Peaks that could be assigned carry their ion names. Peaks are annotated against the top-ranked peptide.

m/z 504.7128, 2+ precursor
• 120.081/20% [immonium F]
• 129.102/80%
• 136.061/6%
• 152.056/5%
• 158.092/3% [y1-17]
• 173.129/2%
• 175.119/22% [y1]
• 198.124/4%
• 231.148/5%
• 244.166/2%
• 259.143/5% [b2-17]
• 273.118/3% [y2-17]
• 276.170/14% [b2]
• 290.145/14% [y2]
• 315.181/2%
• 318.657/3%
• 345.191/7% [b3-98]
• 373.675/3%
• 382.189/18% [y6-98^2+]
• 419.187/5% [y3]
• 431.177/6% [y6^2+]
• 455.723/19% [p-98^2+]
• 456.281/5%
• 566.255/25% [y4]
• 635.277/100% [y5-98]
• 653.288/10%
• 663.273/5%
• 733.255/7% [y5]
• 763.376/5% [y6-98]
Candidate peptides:
1. FKS(ph)FEDR, secure
Mass error: -0.3 ppm | Explained intensity: 67% | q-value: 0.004 | From protein: Tumor protein D54 (TPD52L2, O43399) | Position in protein: 164-170 | Stretches of unproven order: none

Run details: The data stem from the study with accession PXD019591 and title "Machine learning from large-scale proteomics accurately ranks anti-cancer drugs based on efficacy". Species of origin: Homo sapiens. The proteins had been digested by trypsin. MS instrument: Q Exactive Plus.